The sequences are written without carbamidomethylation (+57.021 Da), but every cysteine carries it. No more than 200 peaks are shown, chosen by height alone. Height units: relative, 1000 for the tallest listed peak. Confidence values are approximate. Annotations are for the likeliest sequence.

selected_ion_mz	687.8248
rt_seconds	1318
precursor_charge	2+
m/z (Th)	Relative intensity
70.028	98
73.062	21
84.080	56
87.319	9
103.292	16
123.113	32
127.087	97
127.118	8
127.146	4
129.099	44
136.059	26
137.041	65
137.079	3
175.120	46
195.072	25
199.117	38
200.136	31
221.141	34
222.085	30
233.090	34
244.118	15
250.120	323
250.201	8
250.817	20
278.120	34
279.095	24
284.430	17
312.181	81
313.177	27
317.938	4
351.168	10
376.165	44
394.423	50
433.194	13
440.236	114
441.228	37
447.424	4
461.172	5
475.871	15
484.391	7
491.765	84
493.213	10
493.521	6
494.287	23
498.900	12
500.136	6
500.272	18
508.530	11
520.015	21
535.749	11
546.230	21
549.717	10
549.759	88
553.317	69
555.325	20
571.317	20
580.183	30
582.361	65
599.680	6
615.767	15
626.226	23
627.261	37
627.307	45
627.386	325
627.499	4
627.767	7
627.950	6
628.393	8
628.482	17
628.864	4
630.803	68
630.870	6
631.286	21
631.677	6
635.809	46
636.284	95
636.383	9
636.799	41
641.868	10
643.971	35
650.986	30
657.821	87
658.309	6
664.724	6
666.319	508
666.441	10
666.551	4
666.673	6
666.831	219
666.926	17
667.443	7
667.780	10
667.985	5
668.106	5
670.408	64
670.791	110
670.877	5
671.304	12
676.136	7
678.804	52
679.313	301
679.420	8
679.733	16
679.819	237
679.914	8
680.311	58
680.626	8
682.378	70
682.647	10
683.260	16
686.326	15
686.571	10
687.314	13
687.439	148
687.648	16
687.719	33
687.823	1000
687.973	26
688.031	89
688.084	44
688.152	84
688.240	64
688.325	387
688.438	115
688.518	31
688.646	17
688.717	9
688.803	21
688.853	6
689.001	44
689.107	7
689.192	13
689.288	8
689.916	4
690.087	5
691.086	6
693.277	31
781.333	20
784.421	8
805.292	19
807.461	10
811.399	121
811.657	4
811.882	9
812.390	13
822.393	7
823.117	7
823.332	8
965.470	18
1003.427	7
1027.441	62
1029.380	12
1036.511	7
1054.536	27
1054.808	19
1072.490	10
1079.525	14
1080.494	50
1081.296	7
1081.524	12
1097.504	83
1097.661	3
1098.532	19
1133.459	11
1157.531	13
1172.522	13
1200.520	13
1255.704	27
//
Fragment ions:
175.12	y1+
250.12	a2+
312.18	y2+
440.24	y3+
491.77	y7++
546.23	b4-H2O+
553.32	y4+
630.80	y9++
678.80	precursor-H2O++
679.31	precursor-NH3++
679.82	precursor-NH3++ isotope
687.82	precursor++
693.28	b5+
805.29	b6-NH3+
811.40	y6+
965.47	y7-NH3+
1079.53	y8-H2O+
1080.49	y8-NH3+
1200.52	b9+
Top candidate: NYDK(carb)EEIQHR, probability 0.90
PTMs: carbamylation on K4 | Molecular formula: C57H87N19O21 | Theoretical neutral mass: 1373.6324 Da | Precursor error: +1.9 ppm | Intensity explained: 34% | Cleavages seen: 8 of 9 | Precursor neutral mass: 1373.635 Da | Residues the ladder does not order: Y2-D3

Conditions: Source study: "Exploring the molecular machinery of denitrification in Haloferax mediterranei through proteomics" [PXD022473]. Material from Haloferax mediterranei ATCC 33500 was analysed. Conditions of this sample: strain: R-4 (ATCC 33500); material: membrane fraction (detergent micelles); genotype: wild type; treatment: anaerobic with 50 mM nitrate (denitrifying); time: 6 days anaerobic incubation; medium: 20% salt water with 0.5% yeast extract; extract: Triton X-100 solubilised membrane proteins; method: reversed-phase peptide LC, positive ESI QTOF, Auto MS/MS. Digest: trypsin. Precursor fragmentation: CID.